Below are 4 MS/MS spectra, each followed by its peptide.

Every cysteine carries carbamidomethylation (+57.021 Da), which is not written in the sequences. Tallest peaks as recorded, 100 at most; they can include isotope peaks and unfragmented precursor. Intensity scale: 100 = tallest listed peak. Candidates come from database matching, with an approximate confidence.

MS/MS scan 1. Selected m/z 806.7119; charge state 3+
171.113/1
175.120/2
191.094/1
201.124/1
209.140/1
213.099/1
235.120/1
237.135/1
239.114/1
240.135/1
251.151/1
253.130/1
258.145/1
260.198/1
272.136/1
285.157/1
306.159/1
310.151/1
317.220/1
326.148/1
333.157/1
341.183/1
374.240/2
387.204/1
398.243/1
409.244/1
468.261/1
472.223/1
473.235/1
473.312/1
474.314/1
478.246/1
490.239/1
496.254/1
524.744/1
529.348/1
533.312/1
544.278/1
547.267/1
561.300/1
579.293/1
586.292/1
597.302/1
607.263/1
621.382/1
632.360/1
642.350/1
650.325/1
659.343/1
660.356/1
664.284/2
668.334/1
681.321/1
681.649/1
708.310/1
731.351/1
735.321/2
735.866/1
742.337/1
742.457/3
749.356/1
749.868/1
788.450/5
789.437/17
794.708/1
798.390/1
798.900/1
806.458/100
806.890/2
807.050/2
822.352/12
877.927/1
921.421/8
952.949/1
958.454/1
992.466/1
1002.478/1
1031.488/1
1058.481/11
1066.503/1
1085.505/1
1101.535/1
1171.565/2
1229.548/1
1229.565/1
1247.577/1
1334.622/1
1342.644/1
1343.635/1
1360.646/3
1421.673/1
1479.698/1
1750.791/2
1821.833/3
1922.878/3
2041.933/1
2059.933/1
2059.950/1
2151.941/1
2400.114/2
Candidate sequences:
1) GLSTHTAGGNTSYLHVSAGCGTNR 99%
Chemical formula: C98H156N34O36S; Precursor mass error: -0.1 ppm; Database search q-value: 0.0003; Source protein: Phosphodiesterase YaeI (SRIMR7_17860, A0ABY3Z2P6); Residues: 268-291
Marked peaks: 175.120 -> y(1) | 607.263 -> y(5) | 664.284 -> y(6) | 735.321 -> y(7) | 822.352 -> y(8) | 921.421 -> y(9) | 1058.481 -> y(10) | 1171.565 -> y(11) | 586.292 -> y(11)++ | 1334.622 -> y(12) | 1421.673 -> y(13) | 1750.791 -> y(17) | 1821.833 -> y(18) | 1922.878 -> y(19) | 2059.933 -> y(20) | 171.113 -> b(2) | 258.145 -> b(3) | 496.254 -> b(5) | 597.302 -> b(6) | 668.334 -> b(7) | 1247.577 -> b(13) | 1360.646 -> b(14) | 749.356 -> b(15)++ | 798.900 -> b(16)++ | 877.927 -> b(18)++ | 272.136 -> y(2)-NH3 | 952.949 -> y(19)-H2O++ | 2041.933 -> y(20)-H2O | 240.135 -> b(3)-H2O | 341.183 -> b(4)-H2O | 478.246 -> b(5)-H2O | 579.293 -> b(6)-H2O | 650.325 -> b(7)-H2O | 490.239 -> b(11)-H2O++ | 1066.503 -> b(12)-H2O | 1229.548 -> b(13)-H2O | 1342.644 -> b(14)-H2O | 1343.635 -> b(14)-NH3 | 1479.698 -> b(15)-H2O | 468.261 -> a(5) | 201.124 -> int LS | 209.140 -> int HV-CO | 237.135 -> int HV | 239.114 -> int TH | 251.151 -> int LH | 310.151 -> int HTA | 326.148 -> int STH

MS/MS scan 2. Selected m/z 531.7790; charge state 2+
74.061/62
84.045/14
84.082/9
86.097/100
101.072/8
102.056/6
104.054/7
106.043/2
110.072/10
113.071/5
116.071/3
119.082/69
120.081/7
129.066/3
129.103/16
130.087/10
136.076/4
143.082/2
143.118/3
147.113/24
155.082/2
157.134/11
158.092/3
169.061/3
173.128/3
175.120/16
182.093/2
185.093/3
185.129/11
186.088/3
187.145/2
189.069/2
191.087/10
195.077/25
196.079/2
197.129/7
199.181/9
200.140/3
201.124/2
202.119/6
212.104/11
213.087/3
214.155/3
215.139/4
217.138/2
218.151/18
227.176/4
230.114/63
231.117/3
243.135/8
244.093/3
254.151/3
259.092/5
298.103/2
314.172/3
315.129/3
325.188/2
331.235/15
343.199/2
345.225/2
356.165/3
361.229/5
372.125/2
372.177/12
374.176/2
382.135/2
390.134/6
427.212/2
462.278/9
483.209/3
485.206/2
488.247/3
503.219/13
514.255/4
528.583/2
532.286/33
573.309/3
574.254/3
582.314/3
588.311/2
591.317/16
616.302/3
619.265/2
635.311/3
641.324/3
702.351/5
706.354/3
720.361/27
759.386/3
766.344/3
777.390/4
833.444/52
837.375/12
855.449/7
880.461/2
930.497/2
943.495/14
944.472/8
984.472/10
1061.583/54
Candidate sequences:
1) TQLEEMLAK 99%
Chemical formula: C45H79N11O16S; Precursor mass error: +0.7 ppm; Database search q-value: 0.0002; Source protein: ATP-dependent Clp protease proteolytic subunit (clpP2, A0ABY3Z684); Residues: 176-184
Marked peaks: 147.113 -> y(1) | 218.151 -> y(2) | 331.235 -> y(3) | 462.278 -> y(4) | 591.317 -> y(5) | 720.361 -> y(6) | 833.444 -> y(7) | 230.114 -> b(2) | 343.199 -> b(3) | 129.103 -> y(1)-H2O | 130.087 -> y(1)-NH3 | 200.140 -> y(2)-H2O | 201.124 -> y(2)-NH3 | 573.309 -> y(5)-H2O | 702.351 -> y(6)-H2O | 943.495 -> y(8)-H2O | 944.472 -> y(8)-NH3 | 212.104 -> b(2)-H2O | 213.087 -> b(2)-NH3 | 325.188 -> b(3)-H2O | 74.061 -> a(1) | 202.119 -> a(2) | 157.134 -> int LA-CO | 185.129 -> int LA | 215.139 -> int LE-CO | 243.135 -> int LE | 259.092 -> int EE | 356.165 -> int EML-H2O | 372.125 -> int EEM-H2O | 372.177 -> int LEE | 374.176 -> int EML | 390.134 -> int EEM | 503.219 -> int LEEM | 84.045 -> immonium E-H2O | 84.082 -> immonium K-NH3 | 86.097 -> immonium L/I | 101.072 -> immonium Q | 102.056 -> immonium E | 104.054 -> immonium M | 231.117 -> b(2) 13C

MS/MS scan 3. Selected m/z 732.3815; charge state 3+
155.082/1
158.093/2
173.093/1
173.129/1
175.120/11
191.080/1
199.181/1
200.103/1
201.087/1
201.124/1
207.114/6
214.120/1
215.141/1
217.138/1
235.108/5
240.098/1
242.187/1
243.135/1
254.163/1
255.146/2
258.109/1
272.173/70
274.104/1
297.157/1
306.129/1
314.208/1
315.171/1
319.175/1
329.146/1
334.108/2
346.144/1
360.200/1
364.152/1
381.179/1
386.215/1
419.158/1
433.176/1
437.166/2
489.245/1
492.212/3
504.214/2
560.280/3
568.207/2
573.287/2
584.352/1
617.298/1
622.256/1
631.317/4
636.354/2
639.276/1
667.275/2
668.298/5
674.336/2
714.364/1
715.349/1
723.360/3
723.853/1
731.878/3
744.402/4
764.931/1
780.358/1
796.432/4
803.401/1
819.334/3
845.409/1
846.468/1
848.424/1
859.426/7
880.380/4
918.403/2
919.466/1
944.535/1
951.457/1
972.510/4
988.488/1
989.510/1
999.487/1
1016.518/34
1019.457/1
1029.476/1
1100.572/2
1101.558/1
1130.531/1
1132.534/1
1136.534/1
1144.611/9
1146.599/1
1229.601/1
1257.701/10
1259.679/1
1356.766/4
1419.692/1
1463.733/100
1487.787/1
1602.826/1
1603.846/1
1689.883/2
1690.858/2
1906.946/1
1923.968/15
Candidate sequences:
1) YASDMVLKPAPDRPLPGDPR 90%
Chemical formula: C97H155N27O29S; Precursor mass error: +1.0 ppm; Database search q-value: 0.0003; Source protein: Alpha/beta hydrolase family protein (SRIMR7_31860, A0ABY3Z8Y9); Residues: 33-52
Marked peaks: 175.120 -> y(1) | 272.173 -> y(2) | 764.931 -> y(14)++ | 235.108 -> b(2) | 437.166 -> b(4) | 568.207 -> b(5) | 667.275 -> b(6) | 780.358 -> b(7) | 1923.968 -> b(18) | 158.093 -> y(1)-NH3 | 254.163 -> y(2)-H2O | 255.146 -> y(2)-NH3 | 636.354 -> y(6)-H2O | 319.175 -> y(6)-NH3++ | 972.510 -> y(18)-NH3++ | 419.158 -> b(4)-H2O | 988.488 -> b(9)-NH3 | 714.364 -> b(13)-NH3++ | 1906.946 -> b(18)-NH3 | 207.114 -> a(2) | 155.082 -> int PG | 242.187 -> int LK | 274.104 -> int ASD | 334.108 -> int SDM | 346.144 -> int DMV | 381.179 -> int PAPD | 433.176 -> int SDMV

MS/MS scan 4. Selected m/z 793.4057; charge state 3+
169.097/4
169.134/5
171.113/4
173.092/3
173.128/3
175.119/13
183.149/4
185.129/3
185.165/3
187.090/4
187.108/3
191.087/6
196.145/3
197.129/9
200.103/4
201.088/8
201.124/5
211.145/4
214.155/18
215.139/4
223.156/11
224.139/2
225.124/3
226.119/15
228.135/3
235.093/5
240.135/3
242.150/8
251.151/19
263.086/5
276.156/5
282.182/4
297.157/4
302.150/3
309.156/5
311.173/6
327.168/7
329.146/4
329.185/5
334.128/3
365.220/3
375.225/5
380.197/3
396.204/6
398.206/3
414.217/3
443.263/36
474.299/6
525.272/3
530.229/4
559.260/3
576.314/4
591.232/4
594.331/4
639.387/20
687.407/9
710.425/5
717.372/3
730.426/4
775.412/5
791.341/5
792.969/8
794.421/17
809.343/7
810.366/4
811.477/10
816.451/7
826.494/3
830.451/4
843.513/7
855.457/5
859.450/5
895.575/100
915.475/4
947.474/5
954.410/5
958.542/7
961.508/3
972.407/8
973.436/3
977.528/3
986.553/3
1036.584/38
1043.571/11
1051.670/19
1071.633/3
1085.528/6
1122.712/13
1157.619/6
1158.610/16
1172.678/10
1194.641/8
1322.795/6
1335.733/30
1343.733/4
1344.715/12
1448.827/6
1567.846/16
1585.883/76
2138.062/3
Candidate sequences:
1) QAFAEFDYLVSAPQTAPVPQAK 90%
Chemical formula: C110H164N26O33; Precursor mass error: -0.1 ppm; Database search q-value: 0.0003; Source protein: D,D-dipeptide-binding periplasmic protein DdpA (ddpA1, A0ABY3YYQ5); Residues: 199-220
Marked peaks: 443.263 -> y(4) | 639.387 -> y(6) | 710.425 -> y(7) | 811.477 -> y(8) | 1036.584 -> y(10) | 1194.641 -> y(12) | 200.103 -> b(2) | 809.343 -> b(7) | 972.407 -> b(8) | 201.124 -> y(2)-NH3 | 329.185 -> y(3)-NH3 | 530.229 -> b(5)-NH3 | 791.341 -> b(7)-H2O | 954.410 -> b(8)-H2O

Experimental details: This sample is of Streptomyces rimosus subsp. rimosus origin. enzyme=trypsin. Data were collected on Q Exactive HF. Where isotope peaks gave a fragment's charge, it was converted to its singly charged m/z.